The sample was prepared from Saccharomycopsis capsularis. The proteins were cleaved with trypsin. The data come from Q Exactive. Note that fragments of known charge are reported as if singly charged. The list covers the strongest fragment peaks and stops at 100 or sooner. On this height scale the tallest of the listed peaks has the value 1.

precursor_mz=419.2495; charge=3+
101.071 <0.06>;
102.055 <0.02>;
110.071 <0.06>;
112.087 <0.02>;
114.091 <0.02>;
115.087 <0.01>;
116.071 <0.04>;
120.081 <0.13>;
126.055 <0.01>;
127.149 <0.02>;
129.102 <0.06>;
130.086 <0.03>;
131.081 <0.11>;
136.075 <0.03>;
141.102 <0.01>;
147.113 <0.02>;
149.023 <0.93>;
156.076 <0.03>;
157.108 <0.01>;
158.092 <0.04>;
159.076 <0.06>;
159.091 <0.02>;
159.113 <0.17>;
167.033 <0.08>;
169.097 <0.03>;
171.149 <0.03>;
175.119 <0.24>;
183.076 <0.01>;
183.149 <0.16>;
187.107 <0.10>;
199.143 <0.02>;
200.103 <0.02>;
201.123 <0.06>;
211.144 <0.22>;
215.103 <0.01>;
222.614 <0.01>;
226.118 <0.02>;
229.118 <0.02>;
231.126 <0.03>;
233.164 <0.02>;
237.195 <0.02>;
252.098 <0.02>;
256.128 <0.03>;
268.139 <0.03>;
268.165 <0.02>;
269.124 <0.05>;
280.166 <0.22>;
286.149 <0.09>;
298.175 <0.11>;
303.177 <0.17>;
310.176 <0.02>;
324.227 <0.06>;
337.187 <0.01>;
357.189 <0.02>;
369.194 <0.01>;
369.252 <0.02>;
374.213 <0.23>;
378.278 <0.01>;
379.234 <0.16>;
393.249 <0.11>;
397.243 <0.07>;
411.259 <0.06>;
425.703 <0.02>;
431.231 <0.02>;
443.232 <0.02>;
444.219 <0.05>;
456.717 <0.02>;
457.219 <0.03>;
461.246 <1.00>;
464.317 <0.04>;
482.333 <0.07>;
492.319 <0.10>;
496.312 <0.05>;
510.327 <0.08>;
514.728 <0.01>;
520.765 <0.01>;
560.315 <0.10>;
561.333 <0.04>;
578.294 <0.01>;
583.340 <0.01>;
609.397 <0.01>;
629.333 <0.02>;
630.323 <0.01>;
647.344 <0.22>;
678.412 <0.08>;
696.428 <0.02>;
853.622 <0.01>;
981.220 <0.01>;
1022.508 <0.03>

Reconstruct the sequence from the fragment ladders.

Taking the precursor at m/z 419.2495 with its charge of 3+, we get a neutral mass of 1254.727 Da.

y ions: C-terminus first, starting mass water plus a proton (19.018):
y1 175.119: +156.101 = R
y2 303.177: +128.058 = Q
y3 374.213: +71.036 = A
y4 461.246: +87.033 = S
y5 560.315: +99.069 = V
y6 647.344: +87.029 = S
Interval from the last y ion to the full peptide (MH+): 608.39 = a gap, left open

b ions: N-terminus first, starting mass one proton (1.007):
b2 211.144: +210.137 = perhaps L/I + P (order unknown)
b3 324.227: +113.083 = L/I
b4 411.259: +87.032 = S
b5 510.327: +99.068 = V
b6 609.397: +99.070 = V
b7 696.428: +87.031 = S

So far the sequence reads {210.137}LSVVSVSAQR, with masses in place of the unread parts. Leu and Ile weigh the same, so both are written L.

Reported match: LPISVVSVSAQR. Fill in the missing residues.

LP accounts for the 210.137 gap (calc. 210.137).
The whole peptide comes to 1254.730 Da, against 1254.727 measured.

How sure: near certain
What each peak is: 101.071 [Q immonium], 112.087 [R-NH3 immonium], 131.081 [internal SA-CO], 157.108 [y1-H2O+], 158.092 [y1-NH3+], 159.076 [internal SA], 159.113 [internal SV-CO], 169.097 [internal SV-H2O], 171.149 [internal VV-CO], 175.119 [y1+], 183.149 [a2+], 187.107 [internal SV], 199.143 [internal VV], 200.103 [internal AQ], 201.123 [internal IS], 211.144 [b2+], 222.614 [y4-NH3++], 231.126 [y4++], 280.166 [internal PIS-H2O], 286.149 [y2-NH3+], 298.175 [internal PIS], 303.177 [y2+], 324.227 [b3+], 357.189 [y3-NH3+], 374.213 [y3+], 393.249 [b4-H2O+], 397.243 [internal PISV], 411.259 [b4+], 443.232 [y4-H2O+], 444.219 [y4-NH3+], 461.246 [y4+], 482.333 [a5+], 492.319 [b5-H2O+], 496.312 [internal PISVV], 510.327 [b5+], 560.315 [y5+], 583.340 [internal PISVVS], 609.397 [b6+], 629.333 [y6-H2O+], 630.323 [y6-NH3+], 647.344 [y6+], 678.412 [b7-H2O+], 696.428 [b7+]